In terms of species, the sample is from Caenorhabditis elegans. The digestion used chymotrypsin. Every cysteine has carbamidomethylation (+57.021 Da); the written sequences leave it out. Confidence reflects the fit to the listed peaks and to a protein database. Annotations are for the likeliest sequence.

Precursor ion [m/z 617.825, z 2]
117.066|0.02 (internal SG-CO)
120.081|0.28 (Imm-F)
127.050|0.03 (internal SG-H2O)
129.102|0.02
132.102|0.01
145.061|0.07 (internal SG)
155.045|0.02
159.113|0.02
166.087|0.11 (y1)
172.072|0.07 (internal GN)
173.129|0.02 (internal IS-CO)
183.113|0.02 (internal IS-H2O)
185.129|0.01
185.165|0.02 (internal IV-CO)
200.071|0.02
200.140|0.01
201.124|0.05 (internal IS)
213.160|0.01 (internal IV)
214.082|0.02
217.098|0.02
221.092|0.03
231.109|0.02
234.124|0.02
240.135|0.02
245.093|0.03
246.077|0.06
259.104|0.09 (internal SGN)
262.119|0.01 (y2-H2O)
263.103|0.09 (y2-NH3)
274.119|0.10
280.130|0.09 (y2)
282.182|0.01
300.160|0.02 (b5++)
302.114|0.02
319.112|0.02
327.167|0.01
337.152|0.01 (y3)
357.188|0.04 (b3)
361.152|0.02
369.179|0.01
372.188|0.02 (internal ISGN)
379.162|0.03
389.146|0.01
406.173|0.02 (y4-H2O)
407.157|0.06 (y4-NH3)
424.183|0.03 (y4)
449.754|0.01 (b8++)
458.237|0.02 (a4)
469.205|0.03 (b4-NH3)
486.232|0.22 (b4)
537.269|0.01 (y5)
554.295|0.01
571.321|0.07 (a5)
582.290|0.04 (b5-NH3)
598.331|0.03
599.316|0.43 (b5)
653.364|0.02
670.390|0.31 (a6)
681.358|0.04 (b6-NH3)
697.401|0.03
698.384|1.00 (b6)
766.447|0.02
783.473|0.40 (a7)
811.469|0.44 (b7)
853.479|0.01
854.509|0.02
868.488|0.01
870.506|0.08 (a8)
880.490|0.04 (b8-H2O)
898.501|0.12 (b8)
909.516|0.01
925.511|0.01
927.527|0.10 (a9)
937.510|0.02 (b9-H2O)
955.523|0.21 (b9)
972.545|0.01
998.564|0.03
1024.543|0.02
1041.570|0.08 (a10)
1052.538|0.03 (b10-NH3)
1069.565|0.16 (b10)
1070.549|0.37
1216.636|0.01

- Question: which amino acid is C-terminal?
  Phenylalanine [F].

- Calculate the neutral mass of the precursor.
  Result 1233.635 Da; calc: (m/z − 1.00728) × 2.

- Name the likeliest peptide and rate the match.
  RAEEIVISGNF
Conf.: 99%